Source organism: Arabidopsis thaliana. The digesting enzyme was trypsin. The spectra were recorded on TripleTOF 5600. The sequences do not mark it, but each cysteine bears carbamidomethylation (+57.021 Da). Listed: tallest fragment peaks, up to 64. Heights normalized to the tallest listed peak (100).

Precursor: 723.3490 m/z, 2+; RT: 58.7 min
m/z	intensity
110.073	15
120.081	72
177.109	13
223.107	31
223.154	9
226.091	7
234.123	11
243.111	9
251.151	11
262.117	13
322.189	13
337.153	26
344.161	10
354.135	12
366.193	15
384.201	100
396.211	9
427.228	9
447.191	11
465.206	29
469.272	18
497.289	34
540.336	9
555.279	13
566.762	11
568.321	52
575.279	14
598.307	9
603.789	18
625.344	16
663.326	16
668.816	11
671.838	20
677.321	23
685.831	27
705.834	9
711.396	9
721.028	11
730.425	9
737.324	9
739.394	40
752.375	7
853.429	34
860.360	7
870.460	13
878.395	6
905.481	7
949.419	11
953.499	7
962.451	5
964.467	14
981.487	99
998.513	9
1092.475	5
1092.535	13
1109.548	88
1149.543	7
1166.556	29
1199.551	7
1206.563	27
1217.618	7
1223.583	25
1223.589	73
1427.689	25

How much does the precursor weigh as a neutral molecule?
That works out to 1444.683 Da: (m/z − 1.00728) × 2.

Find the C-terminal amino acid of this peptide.
Glycine, i.e. G.

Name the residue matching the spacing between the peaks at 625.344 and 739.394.
With a residue mass of 114.043, asparagine (N) matches the gap of 114.050.

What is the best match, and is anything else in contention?
VFHLAGNNQQGGFG
Assignment confidence: firm, 99%

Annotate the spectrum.
- y2, 223.107
- y4, 337.153
- y5, 465.206
- y10, 949.419
- y12, 1199.551
- b3, 384.201
- b4, 497.289
- b5, 568.321
- b6, 625.344
- b7, 739.394
- b8, 853.429
- b9, 981.487
- b10, 1109.548
- b10^2, 555.279
- b11, 1166.556
- b12, 1223.589
- b13^2, 685.831
- y3-H2O, 262.117
- b3-H2O, 366.193
- b9-NH3, 964.467
- b10-NH3, 1092.535
- b11-NH3, 1149.543
- b11-NH3^2, 575.279
- b12-NH3, 1206.563
- b12-NH3^2, 603.789
- b13-NH3^2, 677.321
- a7, 711.396
- internal-HL-CO, 223.154
- internal-HL, 251.151
- internal-HLA, 322.189
- Imm-H, 110.073
- Imm-F, 120.081

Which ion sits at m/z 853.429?
The annotation at m/z 853.429 is b8, which stands for the first 8 residues (VFHLAGNN), charge 1+.

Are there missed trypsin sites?
None were missed.